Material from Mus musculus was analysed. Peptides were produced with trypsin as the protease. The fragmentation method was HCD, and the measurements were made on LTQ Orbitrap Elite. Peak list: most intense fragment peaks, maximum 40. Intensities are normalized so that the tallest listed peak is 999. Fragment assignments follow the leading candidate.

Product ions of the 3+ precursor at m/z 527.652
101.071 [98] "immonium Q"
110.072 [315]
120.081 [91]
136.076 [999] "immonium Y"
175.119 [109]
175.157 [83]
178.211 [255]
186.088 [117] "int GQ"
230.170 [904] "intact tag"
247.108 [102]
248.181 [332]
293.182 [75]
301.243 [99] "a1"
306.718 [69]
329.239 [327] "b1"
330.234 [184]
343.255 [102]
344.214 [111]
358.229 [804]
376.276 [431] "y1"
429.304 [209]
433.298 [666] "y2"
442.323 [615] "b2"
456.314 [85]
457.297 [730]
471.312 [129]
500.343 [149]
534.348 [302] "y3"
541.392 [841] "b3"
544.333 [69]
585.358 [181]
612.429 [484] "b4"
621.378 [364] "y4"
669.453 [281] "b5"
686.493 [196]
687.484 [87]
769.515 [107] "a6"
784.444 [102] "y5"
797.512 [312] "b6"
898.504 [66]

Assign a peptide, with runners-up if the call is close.
(+229.16)-VLVAGQYSTGK(+229.16)
Chance of being right: 99%

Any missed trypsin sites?
Zero missed sites.

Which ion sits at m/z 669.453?
The m/z 669.453 peak is b5, meaning the first 5 residues (VLVAG), charge 1+.

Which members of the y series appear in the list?
y1, y2, y3, y4 and y5.